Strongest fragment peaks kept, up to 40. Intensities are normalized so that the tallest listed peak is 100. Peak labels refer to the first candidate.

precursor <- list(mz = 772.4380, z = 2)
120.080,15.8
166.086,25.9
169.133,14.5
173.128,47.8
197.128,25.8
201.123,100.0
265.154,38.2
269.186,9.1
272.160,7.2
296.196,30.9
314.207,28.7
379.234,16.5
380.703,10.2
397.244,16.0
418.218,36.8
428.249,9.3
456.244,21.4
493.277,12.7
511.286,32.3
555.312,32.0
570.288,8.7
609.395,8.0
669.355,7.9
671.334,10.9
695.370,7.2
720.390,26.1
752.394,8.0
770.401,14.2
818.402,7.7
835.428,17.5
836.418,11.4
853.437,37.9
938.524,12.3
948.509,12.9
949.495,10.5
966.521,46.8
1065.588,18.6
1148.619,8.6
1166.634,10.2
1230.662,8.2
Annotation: imm F = 120.080, y1 = 166.086, int PV-CO = 169.133, a2 = 173.128, int PV = 197.128, b2 = 201.123, y2 = 265.154, int TGL = 272.160, b3-H2O = 296.196, b3 = 314.207, int PVVT = 397.244, int PSTGL = 456.244, int PVVTN = 511.286, int PSTGLV = 555.312, b6 = 609.395, y7 = 720.390, b12-H2O = 1148.619, b12 = 1166.634, y12 = 1230.662
Top hit: SLIPVVTNPSTGLVF (99%)
Modified residues: none | Calculated monoisotopic mass: 1542.8657 Da | Mass error: -2.8 ppm | Bond coverage: 7 of 14 | Precursor neutral mass: 1542.861 Da | Order taken from the database: S1-L2, P4-V6, T7-N8, P9-G12

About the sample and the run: Organism of origin: Arabidopsis thaliana. The study asks how light and the E3 ligase COP1 control intron retention and nuclear detainment of intron-retained transcripts through the spliceosome during Arabidopsis seedling photomorphogenesis. For this proteomics part, tagged dominant cop1-6 suppressor proteins (DCS1–DCS6) were immunoprecipitated from overexpression lines, and co-purified proteins were identified to define the DCS interactomes and their links to the spliceosome. Protein digestion was performed with trypsin. Instrument: Orbitrap Fusion (fragmentation by HCD).